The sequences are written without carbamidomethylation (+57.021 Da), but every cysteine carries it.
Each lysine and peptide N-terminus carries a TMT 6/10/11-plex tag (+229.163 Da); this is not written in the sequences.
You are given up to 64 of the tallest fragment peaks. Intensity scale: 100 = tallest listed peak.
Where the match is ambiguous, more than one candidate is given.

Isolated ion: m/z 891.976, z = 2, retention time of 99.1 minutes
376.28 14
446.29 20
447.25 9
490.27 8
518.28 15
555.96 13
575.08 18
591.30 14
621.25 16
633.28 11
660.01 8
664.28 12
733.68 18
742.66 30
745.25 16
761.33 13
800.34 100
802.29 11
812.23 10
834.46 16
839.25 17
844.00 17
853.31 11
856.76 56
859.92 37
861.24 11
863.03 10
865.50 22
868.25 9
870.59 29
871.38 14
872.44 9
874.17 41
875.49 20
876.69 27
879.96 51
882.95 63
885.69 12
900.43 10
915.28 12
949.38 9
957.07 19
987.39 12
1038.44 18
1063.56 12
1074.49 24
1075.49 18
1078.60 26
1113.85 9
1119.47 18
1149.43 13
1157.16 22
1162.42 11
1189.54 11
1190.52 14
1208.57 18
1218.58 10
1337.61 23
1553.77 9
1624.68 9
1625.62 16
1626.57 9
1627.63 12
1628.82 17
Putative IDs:
1) TDEGLGFNVMGGK (confidence 99%)
Modifications: only the fixed ones; Share of listed intensity explained: 23%; Bonds covered: 9 of 12; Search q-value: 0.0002; Observed mass: 1781.937 Da; Residues the ladder does not order: T1-D2, G4-L5
Peak annotations: precursor-H2O^2 882.95, y11 1337.61, b2 446.29, y10 1208.57, b3 575.08, y8 1038.44, b5 745.25, y6 834.46, y4 621.25, y1 376.28, b8 1063.56, b6 802.29, b9 1162.42, b7 949.38, y3 490.27

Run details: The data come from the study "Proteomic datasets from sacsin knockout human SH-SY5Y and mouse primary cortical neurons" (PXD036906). The material is from Mus musculus. Enzyme used for proteolysis: trypsin. Method used for fragmentation: CID. Fragment m/z values are accurate only to about 0.5.